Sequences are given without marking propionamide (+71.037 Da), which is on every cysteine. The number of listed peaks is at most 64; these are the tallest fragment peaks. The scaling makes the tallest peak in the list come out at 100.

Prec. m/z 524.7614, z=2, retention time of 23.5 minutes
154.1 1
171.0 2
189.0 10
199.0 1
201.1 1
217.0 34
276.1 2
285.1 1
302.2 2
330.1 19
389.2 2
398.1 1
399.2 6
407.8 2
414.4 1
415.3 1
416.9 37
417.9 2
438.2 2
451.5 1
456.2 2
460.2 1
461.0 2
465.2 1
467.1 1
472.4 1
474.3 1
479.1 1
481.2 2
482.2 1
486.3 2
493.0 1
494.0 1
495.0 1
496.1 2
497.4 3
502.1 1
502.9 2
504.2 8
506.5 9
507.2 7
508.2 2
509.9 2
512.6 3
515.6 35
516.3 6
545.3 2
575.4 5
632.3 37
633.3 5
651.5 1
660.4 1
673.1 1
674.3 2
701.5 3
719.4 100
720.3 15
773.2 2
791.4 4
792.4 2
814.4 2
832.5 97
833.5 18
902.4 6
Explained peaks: {"504.2": "y4", "575.4": "y5", "632.3": "y6", "719.4": "y7", "832.5": "y8", "416.9": "y8^2", "217.0": "b2", "330.1": "b3", "545.3": "b6", "773.2": "b8", "902.4": "b9", "399.2": "b4-H2O", "456.2": "b5-H2O", "189.0": "a2", "302.2": "a3", "515.6": "p-H2O^2", "633.3": "y6 13C", "720.3": "y7 13C", "833.5": "y8 13C"}
Proposed sequence: SEISGADIEK
Estimated confidence: 99%
PTMs: none; Molecular formula: C43H73N11O19; Calculated monoisotopic mass: 1047.5084 Da; Cleavages seen: 7 of 9; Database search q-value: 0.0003; Precursor neutral mass: 1047.508 Da; Residues the ladder does not order: S1-E2, D7-I8

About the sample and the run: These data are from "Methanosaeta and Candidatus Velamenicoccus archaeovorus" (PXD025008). The sample: run type: fraction series; organism: Methanosaeta and Candidatus Velamenicoccus archaeovorus (enrichment culture); material: cells; medium: methanogenic medium with limonene as carbon source; fraction: gel slice 02. The protease here was trypsin. Peptides were fragmented with CID and the spectra were recorded on LTQ Orbitrap Velos. Fragment masses are of low resolution, good to about 0.5 m/z.